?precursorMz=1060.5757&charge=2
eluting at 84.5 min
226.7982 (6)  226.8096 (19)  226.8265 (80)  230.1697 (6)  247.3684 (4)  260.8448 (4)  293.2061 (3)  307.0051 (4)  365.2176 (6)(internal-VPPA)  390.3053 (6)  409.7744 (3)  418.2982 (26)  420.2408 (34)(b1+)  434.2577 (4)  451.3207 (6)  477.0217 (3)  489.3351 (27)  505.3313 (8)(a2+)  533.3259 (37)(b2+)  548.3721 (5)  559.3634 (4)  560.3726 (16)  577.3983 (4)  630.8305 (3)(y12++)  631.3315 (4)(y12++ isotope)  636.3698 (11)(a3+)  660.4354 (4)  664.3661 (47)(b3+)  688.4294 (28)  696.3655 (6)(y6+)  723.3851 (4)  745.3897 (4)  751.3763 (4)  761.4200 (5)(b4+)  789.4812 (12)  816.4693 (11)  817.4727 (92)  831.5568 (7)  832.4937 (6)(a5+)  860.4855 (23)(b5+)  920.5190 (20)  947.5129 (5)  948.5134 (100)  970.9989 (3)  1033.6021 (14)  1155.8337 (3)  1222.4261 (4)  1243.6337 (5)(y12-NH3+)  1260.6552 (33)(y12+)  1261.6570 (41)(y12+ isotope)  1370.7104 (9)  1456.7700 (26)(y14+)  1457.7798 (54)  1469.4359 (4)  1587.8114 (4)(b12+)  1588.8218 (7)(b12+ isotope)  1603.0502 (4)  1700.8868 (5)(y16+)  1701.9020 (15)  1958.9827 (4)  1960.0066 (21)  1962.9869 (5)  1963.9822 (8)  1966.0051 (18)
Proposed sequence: (+304.21)-DLMPVPPAVAEYSTGLR [probable]
Formula: C89[13C]7H155N21[15N]2O28S; Calculated monoisotopic mass: 2119.1308 Da; Neutral mass: 2119.137 Da

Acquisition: Protease for the digest: trypsin. Tandem mass spectra were obtained on Orbitrap Fusion Lumos.